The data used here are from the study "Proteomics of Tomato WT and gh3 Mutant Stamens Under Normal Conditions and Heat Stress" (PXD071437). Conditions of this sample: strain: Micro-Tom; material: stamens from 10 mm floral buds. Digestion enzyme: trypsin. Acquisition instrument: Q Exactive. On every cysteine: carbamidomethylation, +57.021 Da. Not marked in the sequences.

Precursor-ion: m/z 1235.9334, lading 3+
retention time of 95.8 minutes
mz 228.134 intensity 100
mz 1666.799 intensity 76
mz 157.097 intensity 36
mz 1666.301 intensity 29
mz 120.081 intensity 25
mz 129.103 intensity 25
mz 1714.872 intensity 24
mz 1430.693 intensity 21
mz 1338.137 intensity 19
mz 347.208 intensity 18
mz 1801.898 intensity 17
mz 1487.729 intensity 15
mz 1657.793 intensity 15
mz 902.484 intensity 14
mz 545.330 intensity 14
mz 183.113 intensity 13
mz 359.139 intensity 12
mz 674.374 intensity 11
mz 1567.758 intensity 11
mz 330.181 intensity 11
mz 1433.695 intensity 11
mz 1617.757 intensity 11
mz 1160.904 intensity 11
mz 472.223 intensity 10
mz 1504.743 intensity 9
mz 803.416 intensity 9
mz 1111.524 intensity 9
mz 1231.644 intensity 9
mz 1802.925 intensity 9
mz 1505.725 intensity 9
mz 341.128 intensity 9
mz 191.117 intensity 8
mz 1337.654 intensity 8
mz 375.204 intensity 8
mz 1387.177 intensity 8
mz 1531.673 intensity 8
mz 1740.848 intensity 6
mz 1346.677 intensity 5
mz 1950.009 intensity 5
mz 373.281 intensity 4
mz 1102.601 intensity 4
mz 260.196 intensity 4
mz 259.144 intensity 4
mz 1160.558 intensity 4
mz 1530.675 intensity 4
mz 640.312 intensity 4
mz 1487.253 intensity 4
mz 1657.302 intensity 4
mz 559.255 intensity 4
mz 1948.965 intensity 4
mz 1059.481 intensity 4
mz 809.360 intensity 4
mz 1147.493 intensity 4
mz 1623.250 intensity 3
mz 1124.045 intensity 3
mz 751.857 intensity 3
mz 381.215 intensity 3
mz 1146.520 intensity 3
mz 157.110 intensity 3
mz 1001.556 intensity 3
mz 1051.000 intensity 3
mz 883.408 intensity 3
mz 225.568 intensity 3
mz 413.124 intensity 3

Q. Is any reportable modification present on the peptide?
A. No modifications to list.

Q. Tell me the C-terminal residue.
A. Lysine, i.e. K.

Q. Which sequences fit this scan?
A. GVAFPTCISVNNTVCHFSPLASDETVVEEGDILK (very high)

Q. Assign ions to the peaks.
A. 228.134: b3, 1666.799: y30²⁺+i, 157.097: b2, 1666.301: y30²⁺, 120.081: imm(F), 129.103: a2, 1714.872: y16, 1430.693: y26²⁺, 347.208: a4, 1801.898: y17, 1487.729: y14-NH3, 1657.793: y30-NH3²⁺, 902.484: y8, 545.330: y5, 359.139: int PTC, 674.374: y6, 1433.695: y13, 1617.757: y29²⁺, 472.223: int PTCI, 1504.743: y14, 803.416: y7, 1231.644: y11, 341.128: int PTC-H2O, 1337.654: y24²⁺, 375.204: b4, 1387.177: y25²⁺, 1346.677: y12, 373.281: y3, 1102.601: y10, 260.196: y2, 1657.302: y30-H2O²⁺, 559.255: int PTCIS, 1948.965: y18, 1001.556: y9

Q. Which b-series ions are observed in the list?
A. b2, b3 and b4.